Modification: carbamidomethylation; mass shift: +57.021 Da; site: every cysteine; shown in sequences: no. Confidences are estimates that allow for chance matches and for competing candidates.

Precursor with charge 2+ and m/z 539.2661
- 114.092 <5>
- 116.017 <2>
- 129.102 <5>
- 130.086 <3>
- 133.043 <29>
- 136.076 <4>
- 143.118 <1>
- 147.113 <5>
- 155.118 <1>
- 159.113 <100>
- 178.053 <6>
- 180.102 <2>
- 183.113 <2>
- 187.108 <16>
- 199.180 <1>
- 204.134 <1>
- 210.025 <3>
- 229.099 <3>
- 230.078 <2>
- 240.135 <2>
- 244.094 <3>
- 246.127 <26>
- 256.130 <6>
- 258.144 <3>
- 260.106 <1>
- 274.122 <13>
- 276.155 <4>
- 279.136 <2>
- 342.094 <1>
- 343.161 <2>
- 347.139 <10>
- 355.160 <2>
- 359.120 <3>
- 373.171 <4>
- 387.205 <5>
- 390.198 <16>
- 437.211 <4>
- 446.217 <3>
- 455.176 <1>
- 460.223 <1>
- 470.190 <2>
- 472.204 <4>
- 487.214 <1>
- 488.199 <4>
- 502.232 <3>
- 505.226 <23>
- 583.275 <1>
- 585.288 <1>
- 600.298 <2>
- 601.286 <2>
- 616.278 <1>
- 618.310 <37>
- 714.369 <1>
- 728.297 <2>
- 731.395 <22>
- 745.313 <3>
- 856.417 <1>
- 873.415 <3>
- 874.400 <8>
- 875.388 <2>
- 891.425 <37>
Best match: SVCLLDNEK
Confidence: near certain, 99%
PTMs: only the fixed ones
Calculated mass: 1076.5172 Da
Mass error: +0.4 ppm
Share of listed intensity explained: 87%
Bonds covered: 7 of 8
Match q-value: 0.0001
Precursor neutral mass: 1076.518 Da
Annotation:
a2 159.113
y7 891.425
y5 618.310
Imm-C(cam) 133.043
internal CL-CO 246.127
y4 505.226
y6 731.395
y3 390.198
b2 187.108
internal CL 274.122
b3 347.139
y7-NH3 874.400
internal CLL 387.205
y1-H2O 129.102
y1 147.113
y7-H2O++ 437.211
y2 276.155
y4-NH3 488.199
internal LDNE 472.204
y3-NH3 373.171
y2-H2O 258.144
internal CLLD 502.232
y7++ 446.217
internal DNE 359.120
y1-NH3 130.086
y7-H2O 873.415
internal NE 244.094
y5-NH3 601.286
internal LDN 343.161
internal DN 230.078
y5-H2O 600.298
y6-NH3 714.369
y4-H2O 487.214
b4 460.223
internal VC 260.106

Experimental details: The peptides result from digestion with trypsin. Fragment spectra were generated by HCD and measured on Q Exactive.